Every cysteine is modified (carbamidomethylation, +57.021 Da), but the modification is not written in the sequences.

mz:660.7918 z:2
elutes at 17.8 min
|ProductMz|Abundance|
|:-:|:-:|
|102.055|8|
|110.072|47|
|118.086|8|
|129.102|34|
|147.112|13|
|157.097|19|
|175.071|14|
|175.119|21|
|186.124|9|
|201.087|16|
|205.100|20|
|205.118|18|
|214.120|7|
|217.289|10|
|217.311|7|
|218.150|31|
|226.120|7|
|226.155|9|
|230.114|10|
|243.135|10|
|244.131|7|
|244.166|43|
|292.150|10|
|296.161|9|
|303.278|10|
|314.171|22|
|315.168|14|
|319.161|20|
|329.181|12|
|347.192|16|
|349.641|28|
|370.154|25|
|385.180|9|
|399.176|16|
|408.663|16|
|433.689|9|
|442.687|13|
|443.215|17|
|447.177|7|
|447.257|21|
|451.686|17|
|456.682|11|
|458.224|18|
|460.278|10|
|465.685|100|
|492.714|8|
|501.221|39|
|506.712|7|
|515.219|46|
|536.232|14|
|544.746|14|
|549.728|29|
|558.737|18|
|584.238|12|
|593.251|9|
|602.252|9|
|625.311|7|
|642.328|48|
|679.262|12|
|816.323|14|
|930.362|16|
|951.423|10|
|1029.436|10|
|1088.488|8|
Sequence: TMHGHDHNVSSV (confident, 99%)
Mods: none | Chemical formula: C53H81N19O19S | Precursor error: +1.0 ppm | Share of listed intensity explained: 49% | Cleavages seen: 8 of 11 | Taxon: Homo sapiens | Specificity: one end was not made by the enzyme | Stretches of unproven order: T1-M2, G4-D6
What each peak is: immonium H 110.072; y1 118.086; internal SS 175.071; internal NV-CO 186.124; a2 205.100; y2 205.118; internal NV 214.120; y3 292.150; b3 370.154; b7++ 408.663; internal HGHD 447.177; b8-H2O++ 456.682; b8++ 465.685; b9-NH3++ 506.712; b9++ 515.219; y10-NH3++ 536.232; y10++ 544.746; b10-H2O++ 549.728; b10++ 558.737; b11-H2O++ 593.251; b11++ 602.252; y6 642.328; b6 679.262; b7 816.323; b8 930.362; y9 951.423; b9 1029.436; y10 1088.488

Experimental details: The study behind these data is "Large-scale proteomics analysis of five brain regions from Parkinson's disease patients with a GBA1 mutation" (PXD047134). Organism of origin: Homo sapiens. Conditions of this sample: material: brain tissue; clinical group: idiopathic Parkinson's disease. The enzyme used for digestion was trypsin. The fragmentation method was HCD, and the measurements were made on Q Exactive HF.